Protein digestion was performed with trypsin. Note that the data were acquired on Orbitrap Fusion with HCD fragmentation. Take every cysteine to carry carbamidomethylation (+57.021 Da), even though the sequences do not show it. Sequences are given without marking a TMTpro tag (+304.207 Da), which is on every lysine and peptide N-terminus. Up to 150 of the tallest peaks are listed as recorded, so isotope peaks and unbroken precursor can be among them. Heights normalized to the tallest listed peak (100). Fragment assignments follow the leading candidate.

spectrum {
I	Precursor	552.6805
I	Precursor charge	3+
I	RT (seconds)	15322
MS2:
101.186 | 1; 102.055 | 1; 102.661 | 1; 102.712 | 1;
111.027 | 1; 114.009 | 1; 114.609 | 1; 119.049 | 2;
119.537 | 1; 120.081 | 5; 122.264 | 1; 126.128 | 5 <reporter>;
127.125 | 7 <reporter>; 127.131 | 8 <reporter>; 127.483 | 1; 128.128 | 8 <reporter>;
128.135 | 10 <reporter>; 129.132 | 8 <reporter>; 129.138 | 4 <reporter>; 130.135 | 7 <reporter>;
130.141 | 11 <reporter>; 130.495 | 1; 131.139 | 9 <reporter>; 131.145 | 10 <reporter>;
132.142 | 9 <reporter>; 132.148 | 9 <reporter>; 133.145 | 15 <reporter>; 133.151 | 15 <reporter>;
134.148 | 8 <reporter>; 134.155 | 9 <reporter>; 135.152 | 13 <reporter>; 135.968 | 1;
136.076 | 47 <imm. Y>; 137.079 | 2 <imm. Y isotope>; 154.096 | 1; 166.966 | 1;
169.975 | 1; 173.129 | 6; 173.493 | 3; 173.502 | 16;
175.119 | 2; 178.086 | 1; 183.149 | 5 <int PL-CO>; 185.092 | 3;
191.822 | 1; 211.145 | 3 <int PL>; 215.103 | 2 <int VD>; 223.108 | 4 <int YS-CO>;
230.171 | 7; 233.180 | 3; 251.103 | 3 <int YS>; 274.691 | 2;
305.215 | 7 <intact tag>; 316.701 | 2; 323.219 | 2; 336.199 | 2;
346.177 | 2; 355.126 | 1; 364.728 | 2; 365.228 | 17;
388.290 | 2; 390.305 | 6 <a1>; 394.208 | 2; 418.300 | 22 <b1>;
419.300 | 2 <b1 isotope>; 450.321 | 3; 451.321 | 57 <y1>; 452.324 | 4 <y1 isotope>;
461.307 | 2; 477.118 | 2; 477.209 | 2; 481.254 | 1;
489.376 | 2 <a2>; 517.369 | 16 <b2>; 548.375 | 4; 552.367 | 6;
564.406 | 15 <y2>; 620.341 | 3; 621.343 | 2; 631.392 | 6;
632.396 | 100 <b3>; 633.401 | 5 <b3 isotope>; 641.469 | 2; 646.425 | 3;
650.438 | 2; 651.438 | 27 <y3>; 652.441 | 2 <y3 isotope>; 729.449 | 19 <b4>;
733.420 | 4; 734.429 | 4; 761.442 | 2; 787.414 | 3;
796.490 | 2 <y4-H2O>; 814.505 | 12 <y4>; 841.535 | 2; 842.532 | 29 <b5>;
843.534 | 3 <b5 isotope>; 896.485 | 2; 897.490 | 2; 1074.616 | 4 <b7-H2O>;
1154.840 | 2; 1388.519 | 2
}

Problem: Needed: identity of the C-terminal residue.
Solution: Lysine, K.

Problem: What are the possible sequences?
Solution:
- LVDPLYSIK - very high, 99%

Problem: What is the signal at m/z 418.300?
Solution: mz=418.300; ion=b1; description=the first residue (L), charge 1+

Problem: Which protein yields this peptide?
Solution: Glucosamine-6-phosphate deaminase 1 (Gnpda1, O88958), residues 265 to 273.